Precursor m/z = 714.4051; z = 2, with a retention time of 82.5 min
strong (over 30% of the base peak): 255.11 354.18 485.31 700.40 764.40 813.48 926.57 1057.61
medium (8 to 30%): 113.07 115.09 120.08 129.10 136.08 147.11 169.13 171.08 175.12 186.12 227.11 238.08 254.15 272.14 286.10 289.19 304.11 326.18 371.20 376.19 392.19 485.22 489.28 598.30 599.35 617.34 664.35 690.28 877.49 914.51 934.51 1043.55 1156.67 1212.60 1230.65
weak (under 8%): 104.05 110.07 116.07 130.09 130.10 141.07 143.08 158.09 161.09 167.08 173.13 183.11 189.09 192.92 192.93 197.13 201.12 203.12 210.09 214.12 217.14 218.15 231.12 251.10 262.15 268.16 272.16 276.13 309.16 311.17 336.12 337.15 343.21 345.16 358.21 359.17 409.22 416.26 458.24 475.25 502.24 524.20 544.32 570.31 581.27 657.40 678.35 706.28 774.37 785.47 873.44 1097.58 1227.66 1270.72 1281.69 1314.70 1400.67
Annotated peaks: 147.11 (y_1), 218.15 (y_2), 289.19 (y_3), 485.31 (y_5), 599.35 (y_6), 700.40 (y_7), 813.48 (y_8), 926.57 (y_9), 1057.61 (y_10), 1156.67 (y_11), 1270.72 (y_12), 272.14 (b_2), 371.20 (b_3), 502.24 (b_4), 1281.69 (b_12), 129.10 (y_1-H2O), 130.09 (y_1-NH3), 201.12 (y_2-NH3), 272.16 (y_3-NH3), 255.11 (b_2-NH3), 354.18 (b_3-NH3), 485.22 (b_4-NH3), 598.30 (b_5-NH3), 130.10 (a_1), 343.21 (a_3), 115.09 (int. AA-CO), 143.08 (int. AA), 169.13 (int. PV-CO), 186.12 (int. NV-CO), 197.13 (int. PV), 203.12 (int. VM-CO), 214.12 (int. NV), 231.12 (int. VM), 268.16 (int. PVA), 311.17 (int. NPV), 345.16 (int. NVM), 358.21 (int. MIL), 458.24 (int. NVMI), 104.05 (immonium M)
Suggested sequence: R(cit)NVMILTNPVAAK (99%)
Mods: citrullination on R1; Molecular formula: C62H110N18O18S; Monoisotopic mass: 1426.7966 Da; Intensity explained: 60%; Organism: Homo sapiens; Precursor neutral mass: 1426.796 Da

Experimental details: Sample source (organism): Homo sapiens. Proteolytic enzyme: trypsin. How were the ions fragmented? By HCD.